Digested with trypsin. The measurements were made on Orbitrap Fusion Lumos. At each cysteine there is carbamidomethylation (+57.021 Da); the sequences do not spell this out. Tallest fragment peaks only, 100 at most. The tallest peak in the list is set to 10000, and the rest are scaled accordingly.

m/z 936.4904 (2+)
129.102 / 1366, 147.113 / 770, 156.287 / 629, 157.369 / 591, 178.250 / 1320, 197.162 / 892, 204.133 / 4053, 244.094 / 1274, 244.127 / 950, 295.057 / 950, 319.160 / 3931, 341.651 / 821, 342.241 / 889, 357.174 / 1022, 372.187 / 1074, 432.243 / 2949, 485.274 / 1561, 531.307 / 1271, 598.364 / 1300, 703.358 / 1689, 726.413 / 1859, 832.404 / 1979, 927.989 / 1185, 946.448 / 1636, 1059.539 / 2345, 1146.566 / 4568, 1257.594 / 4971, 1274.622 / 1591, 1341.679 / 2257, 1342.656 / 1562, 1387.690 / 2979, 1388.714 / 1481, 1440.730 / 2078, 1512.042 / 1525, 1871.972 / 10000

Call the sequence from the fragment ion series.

Neutral mass 1870.966 Da (precursor m/z 936.4904, 2+).

y ladder from the C-terminus, baseline water + proton = 19.018:
y1 147.113: +128.095 = K
y2 204.133: +57.020 = G
y3 319.160: +115.027 = D
y4 432.243: +113.083 = L/I
y5 531.307: +99.064 = V
y7 703.358: +172.051 = maybe D + G; order not shown
y8 832.404: +129.046 = E
y9 946.448: +114.044 = N
y10 1059.539: +113.091 = L/I
y11 1146.566: +87.027 = S
y12 1274.622: +128.056 = Q
y13 1387.690: +113.068 = L/I
Step from the last y ion to MH+: 484.28 = a gap of unknown composition

Series: b; read from: N-terminus; start: a proton (1.007):
b2 244.127: +243.120 = maybe D + K, or G + W, or R + S; order not shown
b3 372.187: +128.060 = Q
b4 485.274: +113.087 = L/I
b5 598.364: +113.090 = L/I
b6 726.413: +128.049 = Q
b? 1341.679: +615.266 = a gap of unknown composition
b? 1440.730: +99.051 = V

Putting the steps together: [243.120 Da]QLLQSLNE[172.051 Da]VLDGK. This is not a full sequence. I and L are not distinguished.

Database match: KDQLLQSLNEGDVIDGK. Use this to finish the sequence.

KD weighs 243.122, for the gap of 243.120.
GD weighs 172.048, for the gap of 172.051.
Peptide mass: 1870.964 Da (calculated).

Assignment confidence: very strong, 99%
Interpreted peaks:
1871.972  parent
1257.594  y12-NH3
1146.566  y11
204.133  y2
319.160  y3
1387.690  y13
432.243  y4
1059.539  y10
1341.679  b12
1440.730  b13
832.404  y8
726.413  b6
703.358  y7
946.448  y9
1274.622  y12
485.274  b4
129.102  y1-H2O
598.364  b5
244.094  internal-DQ
531.307  y5
927.989  parent-NH3^2
372.187  b3
357.174  internal-DQL
244.127  b2
147.113  y1